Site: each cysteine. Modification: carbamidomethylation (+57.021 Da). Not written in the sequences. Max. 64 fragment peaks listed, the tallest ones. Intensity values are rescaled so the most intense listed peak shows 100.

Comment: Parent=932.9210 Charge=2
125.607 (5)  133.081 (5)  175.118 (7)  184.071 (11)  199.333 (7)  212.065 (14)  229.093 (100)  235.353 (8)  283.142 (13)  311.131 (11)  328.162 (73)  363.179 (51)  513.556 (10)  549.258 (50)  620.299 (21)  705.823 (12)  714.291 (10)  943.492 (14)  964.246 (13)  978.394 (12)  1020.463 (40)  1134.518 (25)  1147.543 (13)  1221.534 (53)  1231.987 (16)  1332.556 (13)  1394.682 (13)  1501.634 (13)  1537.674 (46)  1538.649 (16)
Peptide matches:
1) NNVSTQSNGSQQAWGMR, near certain, 99%
PTMs: none | Precursor error: -0.4 ppm | Share of listed intensity explained: 72% | Measured neutral mass: 1863.827 Da | Order not shown by the fragments: S4-Q6, G9-Q12, G15-M16
Labelled peaks: 175.118 = y1, 212.065 = b2-NH3, 229.093 = b2, 311.131 = b3-NH3, 328.162 = b3, 363.179 = y3, 549.258 = y4, 620.299 = y5, 1020.463 = y9, 1134.518 = y10, 1221.534 = y11, 1332.556 = y12-NH3, 1537.674 = y14

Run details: The analysed material came from Homo sapiens. The technique used to fragment the peptides was HCD.